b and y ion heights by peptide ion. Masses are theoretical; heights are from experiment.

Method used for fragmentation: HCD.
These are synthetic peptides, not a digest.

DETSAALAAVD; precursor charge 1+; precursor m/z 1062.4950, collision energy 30
233.113 7 y2
245.077 20 b2
346.124 30 b3
504.194 24 b5
575.231 100 b6
688.315 55 b7
759.352 67 b8
830.389 30 b9

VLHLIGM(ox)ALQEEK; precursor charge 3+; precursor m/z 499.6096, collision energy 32
147.113 26 y1
213.160 8 b2
267.132 3 y4(2+)
276.155 39 y2
317.208 3 b6(2+)
323.674 10 y5(2+)
350.219 67 b3
390.725 19 b7(2+)
405.198 29 y3
426.244 10 b8(2+)
432.710 3 y7(2+)
461.221 1 y8(2+)
463.303 45 b4
533.257 97 y4
576.387 23 b5
611.337 21 b11(2+)
633.408 84 b6
642.834 8 y11(2+)
646.341 81 y5
699.376 6 y12(2+)
717.378 100 y6
780.444 48 b7
851.481 59 b8
864.413 3 y7
921.435 9 y8
964.565 4 b9
1034.519 4 y9
1147.603 2 y10

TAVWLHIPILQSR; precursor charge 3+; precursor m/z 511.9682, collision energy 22
173.092 33 b2
252.150 1 y4(2+)
272.160 7 b3
354.695 4 b6(2+)
357.219 19 y6(2+)
390.210 4 y3
411.237 8 b7(2+)
413.761 2 y7(2+)
458.240 1 b4
459.763 2 b8(2+)
482.290 6 y8(2+)
503.294 7 y4
538.832 11 y9(2+)
616.378 2 y5
631.872 46 y10(2+)
681.406 100 y11(2+)
708.383 7 b6
713.430 31 y6
716.925 12 y12(2+)
821.467 6 b7
826.515 3 y7
963.573 1 y8
1031.604 1 b9

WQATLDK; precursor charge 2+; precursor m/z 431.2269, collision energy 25
147.113 16 y1
262.140 12 y2
315.145 23 b2
375.224 7 y3
386.182 4 b3
476.271 14 y4
547.309 100 y5
675.367 41 y6

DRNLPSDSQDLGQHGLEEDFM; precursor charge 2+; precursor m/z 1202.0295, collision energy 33
272.135 8 b2
386.178 18 b3
499.262 36 b4
564.749 3 b10(2+)
596.315 5 b5
649.802 4 b12(2+)
683.347 13 b6
782.361 34 b14(2+)
798.374 89 b7
810.872 69 b15(2+)
840.344 5 y7
867.414 35 b16(2+)
885.406 7 b8
931.935 48 b17(2+)
977.403 47 y8
996.456 40 b18(2+)
1013.465 20 b9
1053.970 100 b19(2+)
1127.504 27 b20(2+)
1128.492 94 b10
1144.516 14 y20(2+)
1162.483 19 y10
1241.576 24 b11
1275.567 18 y11
1298.597 18 b12
1390.594 6 y12
1426.656 52 b13
1563.715 22 b14
1605.685 11 y14
1904.797 6 y17

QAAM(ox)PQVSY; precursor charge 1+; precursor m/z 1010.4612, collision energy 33
200.103 21 b2
269.113 7 y2
271.140 42 b3
368.182 5 y3
418.175 46 b4
496.240 7 y4
515.228 19 b5
593.293 100 y5
643.287 11 b6
740.328 5 y6
742.355 9 b7
811.365 4 y7
829.387 4 b8

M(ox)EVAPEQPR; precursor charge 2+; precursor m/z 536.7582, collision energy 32
175.119 2 y1
272.172 9 y2
277.085 48 b2
313.666 12 y5(2+)
349.185 2 y6(2+)
376.154 56 b3
400.230 9 y3
447.191 8 b4
529.273 4 y4
626.326 100 y5
697.363 95 y6
796.431 54 y7
925.474 9 y8

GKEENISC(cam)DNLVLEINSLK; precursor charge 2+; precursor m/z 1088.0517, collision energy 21
347.229 33 y3
444.209 46 b4
461.272 60 y4
574.356 52 y5
671.336 75 b6
703.398 42 y6
758.368 32 b7
816.483 55 y7
915.551 24 y8
958.457 31 b17(2+)
1014.999 23 b18(2+)
1033.426 42 b9
1142.678 61 y10
1257.705 21 y11
1359.621 38 b12
1417.736 39 y12
1472.705 34 b13
1504.768 100 y13
1601.748 31 b14
1731.895 26 y15

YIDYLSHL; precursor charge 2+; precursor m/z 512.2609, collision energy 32
132.102 2 y1
269.161 70 y2
277.155 21 b2
356.193 56 y3
392.182 18 b3
469.277 17 y4
632.340 23 y5
747.367 100 y6
860.451 19 y7